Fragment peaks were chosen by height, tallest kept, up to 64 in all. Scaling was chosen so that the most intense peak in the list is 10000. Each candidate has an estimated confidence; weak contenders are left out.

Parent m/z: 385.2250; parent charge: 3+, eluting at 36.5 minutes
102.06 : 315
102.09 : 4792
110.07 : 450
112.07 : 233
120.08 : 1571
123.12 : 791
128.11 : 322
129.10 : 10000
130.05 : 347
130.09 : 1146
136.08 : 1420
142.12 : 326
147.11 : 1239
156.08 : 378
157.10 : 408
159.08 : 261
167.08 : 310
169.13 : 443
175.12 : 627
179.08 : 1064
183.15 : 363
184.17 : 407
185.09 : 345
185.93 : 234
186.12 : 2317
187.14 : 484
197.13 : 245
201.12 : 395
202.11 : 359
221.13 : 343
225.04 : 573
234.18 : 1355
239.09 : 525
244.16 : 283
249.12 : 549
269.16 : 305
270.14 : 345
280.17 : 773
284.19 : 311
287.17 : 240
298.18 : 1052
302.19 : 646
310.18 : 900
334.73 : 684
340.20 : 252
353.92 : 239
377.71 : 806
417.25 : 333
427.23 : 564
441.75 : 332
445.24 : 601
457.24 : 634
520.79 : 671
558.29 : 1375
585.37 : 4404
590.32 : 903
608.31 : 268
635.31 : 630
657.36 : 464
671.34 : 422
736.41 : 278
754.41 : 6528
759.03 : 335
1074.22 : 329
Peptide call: ITGKPVTFYK
Est. probability: 0.99
Elemental formula: C56H88N12O14; Precursor mass error: -1.0 ppm; Intensity explained: 52%; Source protein: UDP-glucose 4-epimerase (galE, A0ABX6JDW7); Organism: Blautia producta
Assigned peaks: 120.08: F immonium, 129.10: y1-H2O, 130.09: y1-NH3, 136.08: Y immonium, 147.11: y1, 187.14: a2, 197.13: b2-H2O, 244.16: a3, 269.16: int TGK-H2O, 280.17: int PVT-H2O, 287.17: int TGK, 298.18: int PVT, 310.18: y2, 377.71: y6^2, 441.75: y7^2, 445.24: int PVTF, 457.24: y3, 520.79: y9^2, 558.29: y4, 608.31: int PVTFY, 657.36: y5, 736.41: y6-H2O, 754.41: y6

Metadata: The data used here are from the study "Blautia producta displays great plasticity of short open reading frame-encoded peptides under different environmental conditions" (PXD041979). organism=Blautia producta ATCC 27340 = DSM 2950. Experimental condition: strain: DSM 2950; genome: CP039126; material: cells; time: exponential phase; medium: YCFA; extract: low-molecular-weight fraction, basic depletion (ACN/TEAB). Protein digestion was performed with trypsin. Fragmentation type: HCD.